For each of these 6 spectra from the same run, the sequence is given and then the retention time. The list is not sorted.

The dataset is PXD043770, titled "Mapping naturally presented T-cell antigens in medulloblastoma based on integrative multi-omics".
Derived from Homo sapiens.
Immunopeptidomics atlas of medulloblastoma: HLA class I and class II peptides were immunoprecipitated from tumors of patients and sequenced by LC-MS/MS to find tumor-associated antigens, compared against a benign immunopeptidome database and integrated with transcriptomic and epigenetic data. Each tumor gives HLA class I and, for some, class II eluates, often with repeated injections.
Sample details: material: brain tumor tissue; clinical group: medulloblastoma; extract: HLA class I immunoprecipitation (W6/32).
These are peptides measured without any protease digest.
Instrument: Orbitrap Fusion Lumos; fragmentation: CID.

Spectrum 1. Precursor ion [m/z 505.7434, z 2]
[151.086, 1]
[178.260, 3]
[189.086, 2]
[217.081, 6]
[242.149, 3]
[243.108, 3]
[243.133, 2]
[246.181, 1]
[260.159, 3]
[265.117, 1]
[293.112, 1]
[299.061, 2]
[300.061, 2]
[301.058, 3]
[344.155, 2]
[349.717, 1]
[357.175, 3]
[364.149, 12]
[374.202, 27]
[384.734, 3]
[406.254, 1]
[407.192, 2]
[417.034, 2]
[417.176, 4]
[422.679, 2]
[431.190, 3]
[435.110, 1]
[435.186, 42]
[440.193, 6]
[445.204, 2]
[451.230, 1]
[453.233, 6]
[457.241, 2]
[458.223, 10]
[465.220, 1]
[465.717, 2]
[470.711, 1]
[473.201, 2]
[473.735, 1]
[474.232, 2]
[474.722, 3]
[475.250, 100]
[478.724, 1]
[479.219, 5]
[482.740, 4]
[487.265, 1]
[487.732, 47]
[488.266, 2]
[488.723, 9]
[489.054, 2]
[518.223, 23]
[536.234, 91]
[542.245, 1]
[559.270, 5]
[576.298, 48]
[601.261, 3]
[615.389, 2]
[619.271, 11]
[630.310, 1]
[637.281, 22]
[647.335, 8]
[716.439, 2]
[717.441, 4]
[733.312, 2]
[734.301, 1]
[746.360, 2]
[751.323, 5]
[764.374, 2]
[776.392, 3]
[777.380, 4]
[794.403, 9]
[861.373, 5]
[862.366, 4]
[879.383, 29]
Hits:
- SEFATTNQI [0.99]
Labelled peaks: 475.250 -> y4, 536.234 -> b5, 576.298 -> y5, 435.186 -> b4, 879.383 -> b8, 374.202 -> y3, 518.223 -> b5-H2O, 637.281 -> b6, 364.149 -> b3, 619.271 -> b6-H2O, 458.223 -> y4-NH3, 794.403 -> y7, 647.335 -> y6, 217.081 -> b2, 861.373 -> b8-H2O, 559.270 -> y5-NH3, 751.323 -> b7, 777.380 -> y7-NH3, 417.176 -> b4-H2O, 260.159 -> y2, 243.108 -> int. NQ, 776.392 -> y7-H2O, 242.149 -> y2-H2O, 357.175 -> y3-NH3, 733.312 -> b7-H2O, 189.086 -> a2, 457.241 -> y4-H2O, 243.133 -> y2-NH3, 344.155 -> int. TNQ, 407.192 -> a4, 445.204 -> int. TTNQ, 630.310 -> y6-NH3, 734.301 -> b7-NH3
RT: 50.6 min

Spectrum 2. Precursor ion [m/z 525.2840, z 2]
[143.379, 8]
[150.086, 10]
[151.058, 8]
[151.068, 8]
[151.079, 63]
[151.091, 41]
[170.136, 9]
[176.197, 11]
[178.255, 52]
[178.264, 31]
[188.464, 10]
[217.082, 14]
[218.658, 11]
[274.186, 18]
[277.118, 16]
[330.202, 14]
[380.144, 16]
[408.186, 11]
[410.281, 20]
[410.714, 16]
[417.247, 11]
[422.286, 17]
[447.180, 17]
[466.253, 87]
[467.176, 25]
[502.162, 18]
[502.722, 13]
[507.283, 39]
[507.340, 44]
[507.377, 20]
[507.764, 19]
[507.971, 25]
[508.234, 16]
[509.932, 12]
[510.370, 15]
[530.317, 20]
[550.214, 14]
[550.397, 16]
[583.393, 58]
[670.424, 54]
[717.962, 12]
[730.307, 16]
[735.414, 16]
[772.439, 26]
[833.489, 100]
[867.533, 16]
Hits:
- SEYSPVIRV [0.99]
Labelled peaks: 833.489 -> y7, 583.393 -> y5, 670.424 -> y6, 467.176 -> b4, 274.186 -> y2, 380.144 -> b3, 217.082 -> b2, 417.247 -> y7^2
RT: 53.9 min

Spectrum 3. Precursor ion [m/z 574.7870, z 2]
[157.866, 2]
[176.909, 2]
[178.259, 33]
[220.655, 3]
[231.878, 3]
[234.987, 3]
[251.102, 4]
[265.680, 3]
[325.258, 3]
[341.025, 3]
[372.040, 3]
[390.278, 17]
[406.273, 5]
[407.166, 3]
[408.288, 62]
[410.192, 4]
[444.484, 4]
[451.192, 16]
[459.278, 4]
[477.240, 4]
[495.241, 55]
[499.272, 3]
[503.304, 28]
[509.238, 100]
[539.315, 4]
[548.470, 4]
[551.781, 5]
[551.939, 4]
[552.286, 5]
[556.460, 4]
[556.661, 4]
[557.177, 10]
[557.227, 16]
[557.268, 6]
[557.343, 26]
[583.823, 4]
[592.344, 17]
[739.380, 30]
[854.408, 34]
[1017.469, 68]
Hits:
- IHIDIM(+15.99)DYI [0.99]
Labelled peaks: 509.238 -> b8^2, 1017.469 -> b8, 854.408 -> b7, 739.380 -> b6, 592.344 -> b5, 557.227 -> y4, 410.192 -> y3
RT: 77.0 min

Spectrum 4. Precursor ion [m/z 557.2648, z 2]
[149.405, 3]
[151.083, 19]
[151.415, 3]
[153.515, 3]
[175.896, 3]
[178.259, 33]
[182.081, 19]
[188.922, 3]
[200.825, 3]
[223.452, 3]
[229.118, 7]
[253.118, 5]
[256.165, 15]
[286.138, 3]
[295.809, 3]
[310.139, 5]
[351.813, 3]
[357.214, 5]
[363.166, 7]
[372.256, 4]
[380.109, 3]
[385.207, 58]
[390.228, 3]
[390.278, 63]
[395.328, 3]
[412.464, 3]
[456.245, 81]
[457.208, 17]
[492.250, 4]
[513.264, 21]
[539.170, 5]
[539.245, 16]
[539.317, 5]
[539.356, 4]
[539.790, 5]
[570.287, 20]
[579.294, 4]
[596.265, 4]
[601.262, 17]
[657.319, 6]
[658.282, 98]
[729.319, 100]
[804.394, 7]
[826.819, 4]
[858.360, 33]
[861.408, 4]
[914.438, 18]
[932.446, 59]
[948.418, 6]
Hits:
- GVVEAGGSFGAY [0.99]
Labelled peaks: 729.319 -> y8, 658.282 -> y7, 456.245 -> b5, 932.446 -> b11, 385.207 -> b4, 858.360 -> y9, 513.264 -> b6, 570.287 -> b7, 182.081 -> y1, 914.438 -> b11-H2O, 457.208 -> y4, 601.262 -> y6, 256.165 -> b3, 363.166 -> int. SFGA, 229.118 -> int. VE, 804.394 -> b9, 657.319 -> b8, 253.118 -> y2, 357.214 -> a4, 310.139 -> y3, 861.408 -> b10
RT: 61.2 min

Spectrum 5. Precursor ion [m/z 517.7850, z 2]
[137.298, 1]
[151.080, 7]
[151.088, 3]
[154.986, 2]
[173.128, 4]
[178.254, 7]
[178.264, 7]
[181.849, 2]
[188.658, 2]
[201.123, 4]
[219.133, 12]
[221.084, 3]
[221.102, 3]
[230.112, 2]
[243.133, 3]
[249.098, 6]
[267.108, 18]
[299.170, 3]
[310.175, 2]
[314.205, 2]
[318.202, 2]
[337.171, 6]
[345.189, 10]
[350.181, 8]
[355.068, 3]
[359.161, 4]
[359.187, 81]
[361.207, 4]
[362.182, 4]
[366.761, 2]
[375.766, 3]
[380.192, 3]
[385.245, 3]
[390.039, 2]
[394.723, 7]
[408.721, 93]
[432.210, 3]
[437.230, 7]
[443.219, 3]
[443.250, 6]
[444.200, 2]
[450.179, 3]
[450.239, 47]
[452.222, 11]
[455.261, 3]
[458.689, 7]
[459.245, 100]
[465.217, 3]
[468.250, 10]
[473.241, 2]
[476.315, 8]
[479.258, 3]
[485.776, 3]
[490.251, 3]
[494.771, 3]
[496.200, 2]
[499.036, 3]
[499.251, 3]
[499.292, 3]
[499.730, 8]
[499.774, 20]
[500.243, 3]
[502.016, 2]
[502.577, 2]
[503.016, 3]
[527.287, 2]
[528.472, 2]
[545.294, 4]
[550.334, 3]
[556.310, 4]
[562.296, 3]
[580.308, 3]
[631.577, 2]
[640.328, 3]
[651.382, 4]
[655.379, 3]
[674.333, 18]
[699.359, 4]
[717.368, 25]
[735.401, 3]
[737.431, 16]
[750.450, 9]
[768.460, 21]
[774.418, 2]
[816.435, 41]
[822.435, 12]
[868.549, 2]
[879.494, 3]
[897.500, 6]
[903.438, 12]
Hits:
- HELVTHVTV [0.99]
Labelled peaks: 459.245 -> b8^2, 408.721 -> b7^2, 359.187 -> b6^2, 450.239 -> b8-H2O^2, 816.435 -> b7, 717.368 -> b6, 768.460 -> y7, 267.108 -> b2, 219.133 -> y2, 750.450 -> y7-H2O, 350.181 -> b6-H2O^2, 443.250 -> int. ELVT, 249.098 -> b2-H2O, 897.500 -> y8, 201.123 -> y2-H2O, 699.359 -> b6-H2O, 556.310 -> y5, 362.182 -> b3-H2O, 580.308 -> b5, 562.296 -> b5-H2O, 380.192 -> b3, 655.379 -> y6, 479.258 -> b4, 243.133 -> int. EL, 879.494 -> y8-H2O, 455.261 -> y4, 314.205 -> int. LVT, 318.202 -> y3
RT: 38.9 min

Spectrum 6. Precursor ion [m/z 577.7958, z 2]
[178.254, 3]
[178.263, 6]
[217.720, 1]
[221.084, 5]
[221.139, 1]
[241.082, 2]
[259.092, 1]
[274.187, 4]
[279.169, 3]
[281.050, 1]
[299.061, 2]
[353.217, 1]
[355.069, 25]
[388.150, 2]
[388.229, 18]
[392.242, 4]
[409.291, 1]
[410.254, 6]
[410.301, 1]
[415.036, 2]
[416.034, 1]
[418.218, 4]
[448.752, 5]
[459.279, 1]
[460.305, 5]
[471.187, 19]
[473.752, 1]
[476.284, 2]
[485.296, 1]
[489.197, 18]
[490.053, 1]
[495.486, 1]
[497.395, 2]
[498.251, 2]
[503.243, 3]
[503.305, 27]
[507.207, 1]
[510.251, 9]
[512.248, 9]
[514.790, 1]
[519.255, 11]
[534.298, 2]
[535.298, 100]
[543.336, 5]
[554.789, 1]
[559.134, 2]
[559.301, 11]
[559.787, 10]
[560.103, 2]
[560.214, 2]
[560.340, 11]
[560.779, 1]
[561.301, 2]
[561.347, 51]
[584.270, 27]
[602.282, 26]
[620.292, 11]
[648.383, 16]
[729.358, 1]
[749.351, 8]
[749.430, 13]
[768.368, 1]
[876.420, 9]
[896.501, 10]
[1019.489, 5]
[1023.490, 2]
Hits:
- EEFTIFNRV [0.99]
Labelled peaks: 535.298 -> y4, 602.282 -> b5-H2O, 388.229 -> y3, 489.197 -> b4-H2O, 648.383 -> y5, 749.430 -> y6, 620.292 -> b5, 519.255 -> b8^2, 896.501 -> y7, 510.251 -> b8-H2O^2, 749.351 -> b6-H2O, 1019.489 -> b8-H2O, 448.752 -> y7^2, 274.187 -> y2, 418.218 -> int. FNR, 388.150 -> b3-H2O, 241.082 -> b2-H2O, 259.092 -> b2, 507.207 -> b4
RT: 68.6 min